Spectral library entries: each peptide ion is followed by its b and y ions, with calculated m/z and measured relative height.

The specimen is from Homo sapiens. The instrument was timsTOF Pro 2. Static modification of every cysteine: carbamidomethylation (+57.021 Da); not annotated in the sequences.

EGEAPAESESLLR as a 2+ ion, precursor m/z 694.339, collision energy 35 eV
288.203 92 y2
316.114 70 b3
387.151 71 b4
617.362 19 y5
704.394 43 y6
833.436 77 y7
904.473 60 y8
1001.526 81 y9
1100.474 100 b11
1201.606 93 y11

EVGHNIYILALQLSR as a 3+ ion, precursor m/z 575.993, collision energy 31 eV
423.199 77 b4
503.294 100 y4
616.378 36 y5
650.326 34 b6
687.415 30 y6
749.430 61 y13²⁺
800.499 35 y7
813.389 37 b7
913.583 38 y8
926.473 42 b8
1039.557 29 b9
1110.594 35 b10

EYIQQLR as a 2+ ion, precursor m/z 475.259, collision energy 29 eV
288.203 100 y2
416.262 40 y3
544.320 81 y4
657.404 45 y5
820.468 23 y6

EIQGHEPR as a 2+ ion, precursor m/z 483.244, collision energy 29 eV
272.172 100 y2
538.273 60 y4
595.295 71 y5
694.315 80 b6
723.353 52 y6

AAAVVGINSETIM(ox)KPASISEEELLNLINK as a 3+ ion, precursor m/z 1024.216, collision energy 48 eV
261.156 67 y2
313.187 48 b4
412.255 50 b5
469.277 52 b6
487.324 38 y4
582.361 46 b7
601.367 40 y5
651.351 100 y11²⁺
783.436 70 b9
899.501 36 y16²⁺
1080.085 47 y19²⁺
1085.620 46 y9
1188.122 12 y21²⁺
1214.663 26 y10
1245.144 53 y22²⁺
1301.686 69 y23²⁺
1301.695 65 y11
1330.197 38 y24²⁺
1379.731 66 y25²⁺
1429.265 79 y26²⁺

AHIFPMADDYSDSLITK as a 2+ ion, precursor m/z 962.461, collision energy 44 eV
322.187 100 b3
361.245 85 y3
469.256 93 b4
561.361 87 y5
1041.510 81 y9
1248.535 60 b11
1455.667 59 y13

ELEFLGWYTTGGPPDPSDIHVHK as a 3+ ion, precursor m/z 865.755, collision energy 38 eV
243.134 88 b2
372.177 68 b3
383.240 46 y3
466.751 93 y8²⁺
519.245 100 b4
520.299 36 y4
621.317 83 y11²⁺
632.329 27 b5
633.383 52 y5
689.350 18 b6
728.863 52 y14²⁺
779.386 35 y15²⁺
835.442 53 y7
860.918 66 y16²⁺
932.495 26 y8
953.958 40 y17²⁺
982.469 61 y18²⁺
1038.493 42 b8
1039.010 34 y19²⁺
1112.545 42 y20²⁺
1144.575 48 y10
1177.066 38 y21²⁺
1241.627 25 y11
1298.649 39 y12
1355.670 32 y13